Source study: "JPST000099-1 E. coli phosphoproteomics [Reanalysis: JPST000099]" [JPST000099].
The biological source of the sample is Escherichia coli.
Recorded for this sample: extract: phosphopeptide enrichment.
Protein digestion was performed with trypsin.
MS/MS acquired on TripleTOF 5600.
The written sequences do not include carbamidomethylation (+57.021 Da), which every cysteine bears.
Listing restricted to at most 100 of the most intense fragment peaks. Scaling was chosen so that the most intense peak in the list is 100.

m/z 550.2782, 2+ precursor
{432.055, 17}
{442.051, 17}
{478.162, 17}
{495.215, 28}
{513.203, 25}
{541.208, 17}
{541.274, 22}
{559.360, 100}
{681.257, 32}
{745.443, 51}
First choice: (pyro)-QNEWGTLLR (90%)
Molecular formula: C49H74N14O15
Theoretical neutral mass: 1098.5458 Da
Error: -3.6 ppm
Protein's organism: Escherichia coli
Precursor neutral mass: 1098.542 Da
Peak identities:
* 541.208 = b4
* 541.274 = prec-H2O++
* 559.360 = y5
* 681.257 = b6-H2O
* 745.443 = y6